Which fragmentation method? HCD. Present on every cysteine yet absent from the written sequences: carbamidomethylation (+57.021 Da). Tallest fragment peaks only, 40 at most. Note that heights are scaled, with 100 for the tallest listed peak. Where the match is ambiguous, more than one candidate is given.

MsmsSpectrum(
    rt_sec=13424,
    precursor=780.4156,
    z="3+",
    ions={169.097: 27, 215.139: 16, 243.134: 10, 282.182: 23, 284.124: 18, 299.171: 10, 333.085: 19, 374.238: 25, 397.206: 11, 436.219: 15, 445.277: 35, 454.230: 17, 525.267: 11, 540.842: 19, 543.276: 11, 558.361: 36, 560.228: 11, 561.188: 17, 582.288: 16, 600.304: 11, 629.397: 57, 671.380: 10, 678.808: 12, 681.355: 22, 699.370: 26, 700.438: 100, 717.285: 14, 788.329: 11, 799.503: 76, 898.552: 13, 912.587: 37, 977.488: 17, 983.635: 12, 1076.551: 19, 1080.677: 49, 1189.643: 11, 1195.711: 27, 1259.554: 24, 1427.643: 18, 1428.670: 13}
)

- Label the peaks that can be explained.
  374.238 = y3, 445.277 = y4, 558.361 = y5, 629.397 = y6, 700.438 = y7, 799.503 = y8, 912.587 = y9, 983.635 = y10, 1080.677 = y11, 540.842 = y11++, 1195.711 = y12, 243.134 = b2, 543.276 = b6, 600.304 = b7, 699.370 = b8, 1259.554 = b13, 1427.643 = b15, 454.230 = b5-H2O, 525.267 = b6-H2O, 582.288 = b7-H2O, 681.355 = b8-H2O, 215.139 = a2, 169.097 = int(PA), 282.182 = int(PAL), 284.124 = int(DPA), 299.171 = int(IAN), 333.085 = int(GCD), 397.206 = int(IDPA)

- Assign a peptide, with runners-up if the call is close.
    ELASAAGVGCDIDPALVAAIANLK, very strong, 99%

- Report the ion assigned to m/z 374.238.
  What appears at m/z 374.238 is y3, namely the last 3 residues (NLK), charge 1+.

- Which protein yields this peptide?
  Nck-associated protein 1-like (NCKAP1L, P55160), residues 961 to 984.

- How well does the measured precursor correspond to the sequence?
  +2.0 ppm, based on a calculated m/z of 780.4140.

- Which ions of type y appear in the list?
  y3, y4, y5, y6, y7, y8, y9, y10, y11 and y12.